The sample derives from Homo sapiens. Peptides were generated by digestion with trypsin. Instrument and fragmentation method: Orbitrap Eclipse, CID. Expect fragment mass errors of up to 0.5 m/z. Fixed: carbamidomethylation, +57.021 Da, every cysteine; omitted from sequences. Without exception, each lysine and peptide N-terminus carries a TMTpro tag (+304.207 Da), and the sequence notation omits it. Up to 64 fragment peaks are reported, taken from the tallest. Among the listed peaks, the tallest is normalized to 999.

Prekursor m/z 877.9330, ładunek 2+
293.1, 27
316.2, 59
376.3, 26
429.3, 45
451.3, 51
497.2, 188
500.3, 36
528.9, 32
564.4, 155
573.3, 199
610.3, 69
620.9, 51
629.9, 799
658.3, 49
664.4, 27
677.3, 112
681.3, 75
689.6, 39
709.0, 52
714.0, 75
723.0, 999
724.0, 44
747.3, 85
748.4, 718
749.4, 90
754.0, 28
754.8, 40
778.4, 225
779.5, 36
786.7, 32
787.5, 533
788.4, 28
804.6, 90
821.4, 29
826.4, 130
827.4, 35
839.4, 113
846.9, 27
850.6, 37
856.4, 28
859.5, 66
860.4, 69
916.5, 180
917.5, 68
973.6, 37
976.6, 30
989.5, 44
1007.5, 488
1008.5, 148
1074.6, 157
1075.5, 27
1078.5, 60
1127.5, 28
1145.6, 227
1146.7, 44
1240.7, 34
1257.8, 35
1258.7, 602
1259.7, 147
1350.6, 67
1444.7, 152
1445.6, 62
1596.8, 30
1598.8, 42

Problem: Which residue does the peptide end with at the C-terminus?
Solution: Tyrosine (Y)

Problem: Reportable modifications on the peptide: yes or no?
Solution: No, none.

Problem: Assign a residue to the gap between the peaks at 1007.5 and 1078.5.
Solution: Difference 71.0, in line with alanine (A) (residue mass 71.0).

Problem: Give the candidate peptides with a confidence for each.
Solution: ADADAPAGTALWEY (secure)

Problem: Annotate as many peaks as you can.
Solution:
| m/z | ion |
|---|---|
| 293.1 | y2-H2O |
| 376.3 | b1 |
| 497.2 | y3 |
| 610.3 | y4 |
| 677.3 | b4 |
| 681.3 | y5 |
| 748.4 | b5 |
| 749.4 | b5 iso1 |
| 821.4 | y7-H2O |
| 839.4 | y7 |
| 916.5 | b7 |
| 917.5 | b7 iso1 |
| 973.6 | b8 |
| 989.5 | y9-H2O |
| 1007.5 | y9 |
| 1008.5 | y9 iso1 |
| 1074.6 | b9 |
| 1075.5 | b9 iso1 |
| 1078.5 | y10 |
| 1127.5 | b10-H2O |
| 1145.6 | b10 |
| 1146.7 | b10 iso1 |
| 1240.7 | b11-H2O |
| 1258.7 | b11 |
| 1259.7 | b11 iso1 |
| 1444.7 | b12 |
| 1445.6 | b12 iso1 |

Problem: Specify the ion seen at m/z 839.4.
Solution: m/z 839.4 is labelled y7, which refers to the last 7 residues (GTALWEY), charge 1+.